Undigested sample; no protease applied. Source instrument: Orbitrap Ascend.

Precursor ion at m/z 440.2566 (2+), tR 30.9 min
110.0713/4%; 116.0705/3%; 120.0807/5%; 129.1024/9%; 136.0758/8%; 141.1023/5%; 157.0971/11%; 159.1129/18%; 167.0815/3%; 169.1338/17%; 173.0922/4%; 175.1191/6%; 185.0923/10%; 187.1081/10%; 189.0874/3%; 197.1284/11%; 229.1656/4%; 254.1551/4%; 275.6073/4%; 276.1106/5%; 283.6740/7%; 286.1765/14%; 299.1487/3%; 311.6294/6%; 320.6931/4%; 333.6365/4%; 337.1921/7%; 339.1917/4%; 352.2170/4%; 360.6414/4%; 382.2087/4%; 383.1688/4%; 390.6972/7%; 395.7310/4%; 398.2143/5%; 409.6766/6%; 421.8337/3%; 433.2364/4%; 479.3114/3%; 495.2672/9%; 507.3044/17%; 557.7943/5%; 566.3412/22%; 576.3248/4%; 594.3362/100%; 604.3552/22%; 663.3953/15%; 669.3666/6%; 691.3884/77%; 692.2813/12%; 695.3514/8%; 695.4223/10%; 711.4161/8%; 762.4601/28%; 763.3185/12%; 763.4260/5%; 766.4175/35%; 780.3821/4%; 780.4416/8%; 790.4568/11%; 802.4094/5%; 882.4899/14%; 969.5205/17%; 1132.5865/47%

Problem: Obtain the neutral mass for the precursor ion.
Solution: The value is 878.499 Da, the product of (m/z − 1.00728) and 2.

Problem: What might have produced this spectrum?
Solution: SPGRPVPVA (confidence 99%)

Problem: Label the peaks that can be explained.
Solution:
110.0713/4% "n/a"; 116.0705/3% "n/a"; 120.0807/5% "n/a"; 129.1024/9% "n/a"; 136.0758/8% "n/a"; 141.1023/5% "n/a"; 157.0971/11% "a2"; 159.1129/18% "n/a"; 167.0815/3% "b2-H2O"; 169.1338/17% "n/a"; 173.0922/4% "n/a"; 175.1191/6% "n/a"; 185.0923/10% "b2"; 187.1081/10% "n/a"; 189.0874/3% "n/a"; 197.1284/11% "n/a"; 229.1656/4% "n/a"; 254.1551/4% "n/a"; 275.6073/4% "n/a"; 276.1106/5% "n/a"; 283.6740/7% "n/a"; 286.1765/14% "y3"; 299.1487/3% "n/a"; 311.6294/6% "n/a"; 320.6931/4% "n/a"; 333.6365/4% "n/a"; 337.1921/7% "b7-H2O++"; 339.1917/4% "n/a"; 352.2170/4% "n/a"; 360.6414/4% "n/a"; 382.2087/4% "n/a"; 383.1688/4% "n/a"; 390.6972/7% "n/a"; 395.7310/4% "b8++"; 398.2143/5% "b4"; 409.6766/6% "n/a"; 421.8337/3% "n/a"; 433.2364/4% "n/a"; 479.3114/3% "n/a"; 495.2672/9% "b5"; 507.3044/17% "internal-PGRPV"; 557.7943/5% "n/a"; 566.3412/22% "a6"; 576.3248/4% "b6-H2O"; 594.3362/100% "b6"; 604.3552/22% "internal-PGRPVP"; 663.3953/15% "a7"; 669.3666/6% "n/a"; 691.3884/77% "b7"; 692.2813/12% "n/a"; 695.3514/8% "n/a"; 695.4223/10% "y7"; 711.4161/8% "n/a"; 762.4601/28% "a8"; 763.3185/12% "n/a"; 763.4260/5% "n/a"; 766.4175/35% "n/a"; 780.3821/4% "n/a"; 780.4416/8% "n/a"; 790.4568/11% "b8"; 802.4094/5% "n/a"; 882.4899/14% "n/a"; 969.5205/17% "n/a"; 1132.5865/47% "n/a"

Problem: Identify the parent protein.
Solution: Transforming acidic coiled-coil-containing protein 3 (TACC3, Q9Y6A5), residues 570 to 578.

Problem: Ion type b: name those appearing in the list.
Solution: b2, b4, b5, b6, b7 and b8.